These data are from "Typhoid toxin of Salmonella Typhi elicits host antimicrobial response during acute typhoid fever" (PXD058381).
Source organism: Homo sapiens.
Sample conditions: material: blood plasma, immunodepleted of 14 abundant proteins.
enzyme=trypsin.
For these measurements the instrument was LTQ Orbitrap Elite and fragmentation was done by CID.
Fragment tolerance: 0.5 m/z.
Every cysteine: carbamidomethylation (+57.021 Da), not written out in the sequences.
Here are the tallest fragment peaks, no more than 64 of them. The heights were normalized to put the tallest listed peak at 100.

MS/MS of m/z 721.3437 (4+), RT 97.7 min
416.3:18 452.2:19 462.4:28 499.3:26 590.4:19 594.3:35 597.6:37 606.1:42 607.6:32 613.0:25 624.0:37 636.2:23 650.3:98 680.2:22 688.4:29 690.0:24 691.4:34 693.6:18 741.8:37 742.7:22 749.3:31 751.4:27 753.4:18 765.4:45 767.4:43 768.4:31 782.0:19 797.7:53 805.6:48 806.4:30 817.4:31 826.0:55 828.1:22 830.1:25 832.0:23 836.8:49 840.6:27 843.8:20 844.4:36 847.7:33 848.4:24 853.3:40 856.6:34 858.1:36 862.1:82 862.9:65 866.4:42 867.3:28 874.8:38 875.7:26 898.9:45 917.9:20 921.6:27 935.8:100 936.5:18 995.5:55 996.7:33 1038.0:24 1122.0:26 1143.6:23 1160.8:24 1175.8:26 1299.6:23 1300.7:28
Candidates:
#1 QRPPDLDTSSNAVDLLFFTDESGDSR (99%)
Modified residues: none; Elemental formula: C122H188N34O47; Monoisotopic mass: 2881.3366 Da; Precursor mass error: +3.1 ppm; From protein: Complement C1r subcomponent (C1R, P00736); Organism: Homo sapiens
Marked peaks: y4-H2O = 416.3, b8++ or b4-NH3 = 462.4, b5 = 594.3, y6 = 650.3, b13++ = 691.4, b14++ = 749.3, y13++ = 751.4, y7 = 765.4, b15++ = 805.6, y15++ = 836.8, b16++ = 862.1, y8 = 866.4, y8 iso1 = 867.3, b17++ = 935.8, y10-NH3 = 1143.6, y24++ = 1299.6